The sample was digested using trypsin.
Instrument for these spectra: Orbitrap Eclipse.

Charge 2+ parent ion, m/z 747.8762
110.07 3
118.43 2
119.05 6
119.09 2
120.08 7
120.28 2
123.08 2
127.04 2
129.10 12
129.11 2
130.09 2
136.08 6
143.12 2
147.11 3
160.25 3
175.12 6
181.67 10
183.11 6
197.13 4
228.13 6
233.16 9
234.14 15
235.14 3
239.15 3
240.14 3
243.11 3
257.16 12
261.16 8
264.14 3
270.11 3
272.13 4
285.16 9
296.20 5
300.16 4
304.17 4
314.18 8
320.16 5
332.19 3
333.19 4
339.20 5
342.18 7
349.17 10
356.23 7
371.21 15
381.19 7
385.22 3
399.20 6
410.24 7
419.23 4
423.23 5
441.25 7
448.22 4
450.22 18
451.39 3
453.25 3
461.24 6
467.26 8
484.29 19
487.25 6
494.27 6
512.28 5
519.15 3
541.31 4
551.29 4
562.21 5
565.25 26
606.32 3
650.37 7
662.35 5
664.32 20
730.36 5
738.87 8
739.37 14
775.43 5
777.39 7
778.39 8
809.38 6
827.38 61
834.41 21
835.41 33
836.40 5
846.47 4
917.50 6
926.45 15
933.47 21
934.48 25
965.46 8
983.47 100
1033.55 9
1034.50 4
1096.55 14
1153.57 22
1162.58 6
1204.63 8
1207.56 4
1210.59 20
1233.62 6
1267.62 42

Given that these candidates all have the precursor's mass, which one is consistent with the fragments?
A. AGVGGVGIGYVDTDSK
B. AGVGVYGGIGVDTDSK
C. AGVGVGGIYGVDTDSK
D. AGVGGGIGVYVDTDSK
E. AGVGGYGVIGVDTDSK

Candidate D, AGVGGGIGVYVDTDSK. How many b and y ions match? 14 for A, 11 for B, 11 for C, 18 for D and 15 for E.

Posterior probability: 99%
Explained peaks:
  983.47 y9+
  827.38 y7+
  1267.62 y13+
  565.25 y5+
  1153.57 y11+
  664.32 y6+
  1210.59 y12+
  484.29 a7+
  450.22 y4+
  926.45 y8+
  234.14 y2+
  371.21 a6+
  1096.55 y10+
  739.37 p-H2O++ isotope
  129.10 y1-H2O+
  257.16 a4+
  349.17 y3+
  285.16 b4+
  965.46 y9-H2O+
  738.87 p-H2O++
  650.37 b9-H2O+
  342.18 b5+
  381.19 b6-H2O+
  494.27 b7-H2O+
  228.13 b3+
  399.20 b6+
  136.08 immonium Y
  512.28 b7+
  320.16 internal GVY
  551.29 b8-H2O+
  419.23 internal GVYV
  147.11 y1+
  130.09 y1-NH3+
Probable co-eluting peptide: QYADTAALTLDSAR (2+), giving y1+ 175.12, y6+ 662.35, y7+ 775.43, y8+ 846.47, y9+ 917.50